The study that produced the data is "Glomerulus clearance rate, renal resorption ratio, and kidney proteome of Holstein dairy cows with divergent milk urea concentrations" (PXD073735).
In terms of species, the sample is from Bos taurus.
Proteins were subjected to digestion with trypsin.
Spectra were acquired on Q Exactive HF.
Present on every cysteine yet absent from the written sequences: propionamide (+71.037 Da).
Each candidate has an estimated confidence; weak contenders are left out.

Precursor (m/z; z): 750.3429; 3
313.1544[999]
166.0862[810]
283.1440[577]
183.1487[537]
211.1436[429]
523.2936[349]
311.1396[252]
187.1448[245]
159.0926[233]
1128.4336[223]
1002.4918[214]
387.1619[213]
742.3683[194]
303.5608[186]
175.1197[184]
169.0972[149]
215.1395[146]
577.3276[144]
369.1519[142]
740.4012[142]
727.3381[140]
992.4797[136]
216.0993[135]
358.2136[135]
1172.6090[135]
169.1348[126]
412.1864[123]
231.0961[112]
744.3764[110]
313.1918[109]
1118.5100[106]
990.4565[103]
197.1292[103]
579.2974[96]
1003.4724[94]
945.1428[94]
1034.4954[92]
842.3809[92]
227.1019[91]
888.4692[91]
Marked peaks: 313.15 y2, 166.09 y1, 283.14 a2, 183.15 int PI-CO, 211.14 int PI, 523.29 y4, 311.14 b2, 159.09 W immonium, 1128.43 b9, 387.16 int GNNT, 216.10 int NT, 358.21 int PIF, 412.19 b3, 231.10 int TE
Suggested sequence: FYTEDGNWDLVGNNTPIFF
Match confidence: 0.90
Alternative assignments: none close
Mass error: -2.0 ppm
Explained intensity: 60%
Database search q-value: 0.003
Protein match: Catalase (CAT, P00432)
Protein's organism: Bos taurus
Observed mass: 2248.007 Da
Termini: one end was not made by the enzyme
Residues the ladder does not order: F1-Y2, E4-D9, L10-T15, P16-I17